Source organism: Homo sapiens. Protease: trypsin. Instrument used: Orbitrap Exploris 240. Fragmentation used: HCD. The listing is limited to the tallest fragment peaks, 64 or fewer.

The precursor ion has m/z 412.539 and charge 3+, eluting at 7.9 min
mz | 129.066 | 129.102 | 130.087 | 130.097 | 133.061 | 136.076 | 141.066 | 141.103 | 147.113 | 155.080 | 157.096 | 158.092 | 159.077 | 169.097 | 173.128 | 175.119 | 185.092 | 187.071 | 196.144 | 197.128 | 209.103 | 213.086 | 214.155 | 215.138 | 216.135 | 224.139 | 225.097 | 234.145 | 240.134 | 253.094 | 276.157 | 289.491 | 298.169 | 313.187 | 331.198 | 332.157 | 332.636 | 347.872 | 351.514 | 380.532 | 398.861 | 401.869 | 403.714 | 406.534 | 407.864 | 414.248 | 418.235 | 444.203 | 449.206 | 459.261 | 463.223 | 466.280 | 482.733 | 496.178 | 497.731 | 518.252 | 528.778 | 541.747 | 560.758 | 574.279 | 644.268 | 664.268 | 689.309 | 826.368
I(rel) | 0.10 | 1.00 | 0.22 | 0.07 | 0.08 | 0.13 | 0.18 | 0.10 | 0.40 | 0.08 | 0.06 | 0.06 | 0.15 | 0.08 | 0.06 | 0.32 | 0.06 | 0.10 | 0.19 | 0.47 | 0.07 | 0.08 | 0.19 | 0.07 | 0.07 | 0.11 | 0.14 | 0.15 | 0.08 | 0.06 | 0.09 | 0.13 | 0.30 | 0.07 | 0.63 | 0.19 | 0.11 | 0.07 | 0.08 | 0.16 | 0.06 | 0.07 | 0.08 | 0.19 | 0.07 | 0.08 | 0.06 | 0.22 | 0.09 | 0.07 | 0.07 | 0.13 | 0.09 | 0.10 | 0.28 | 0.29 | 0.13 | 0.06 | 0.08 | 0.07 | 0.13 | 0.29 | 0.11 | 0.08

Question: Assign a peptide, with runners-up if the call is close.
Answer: QLPAHDQDPSK
Assignment confidence: 0.99

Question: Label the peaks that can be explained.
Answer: {"y1-H2O": 129.102, "y3": 331.198, "y1": 147.113, "PAHDQD internal": 664.268, "y9^2": 497.731, "y1-NH3": 130.087, "b8-H2O^2": 444.203, "y9^3": 332.157, "a2": 214.155, "parent-H2O^3": 406.534, "y2": 234.145, "y6": 689.309, "b2-H2O": 224.139, "HDQD internal": 496.178, "y8^2": 449.206, "y7": 826.368, "y2-H2O": 216.135, "y5": 574.279, "y3-H2O": 313.187, "y3-H2O^2": 157.096}